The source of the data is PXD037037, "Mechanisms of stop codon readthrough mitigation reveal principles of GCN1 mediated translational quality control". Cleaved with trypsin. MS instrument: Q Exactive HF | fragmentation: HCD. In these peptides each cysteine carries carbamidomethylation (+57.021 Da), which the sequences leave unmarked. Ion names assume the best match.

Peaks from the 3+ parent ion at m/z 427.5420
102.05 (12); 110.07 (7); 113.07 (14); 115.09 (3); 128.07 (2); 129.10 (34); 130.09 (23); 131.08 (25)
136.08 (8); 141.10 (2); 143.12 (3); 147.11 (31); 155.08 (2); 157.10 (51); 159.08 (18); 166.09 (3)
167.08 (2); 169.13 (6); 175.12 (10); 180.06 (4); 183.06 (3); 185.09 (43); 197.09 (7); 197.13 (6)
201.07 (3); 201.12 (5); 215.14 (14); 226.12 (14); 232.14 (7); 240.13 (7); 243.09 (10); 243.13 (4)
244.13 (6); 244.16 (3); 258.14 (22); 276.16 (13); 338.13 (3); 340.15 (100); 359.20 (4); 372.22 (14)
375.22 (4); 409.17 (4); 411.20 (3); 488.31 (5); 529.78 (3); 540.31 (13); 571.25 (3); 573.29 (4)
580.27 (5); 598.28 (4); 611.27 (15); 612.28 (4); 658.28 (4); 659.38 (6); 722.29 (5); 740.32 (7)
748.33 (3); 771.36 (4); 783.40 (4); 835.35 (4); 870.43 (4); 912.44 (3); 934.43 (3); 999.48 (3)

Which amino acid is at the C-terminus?
Lysine, symbol K.

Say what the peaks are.
y1 +K: 147.11
y2 +E: 276.16
y3 +V: 375.22
y4 +L: 488.31
b2 +AS: 159.08
y1-H2O: 129.10
y1-NH3: 130.09
y2-H2O: 258.14
a2: 131.08
immonium E: 102.05

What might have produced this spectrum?
ASSM[Oxidation]REDLVEK
Assignment confidence: 99%
Not ruled out: nothing close

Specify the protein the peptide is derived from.
Pericentriolar material 1 protein (PCM1, Q15154, Homo sapiens), residues 219 to 229.

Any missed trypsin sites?
The peptide has 1, after R5.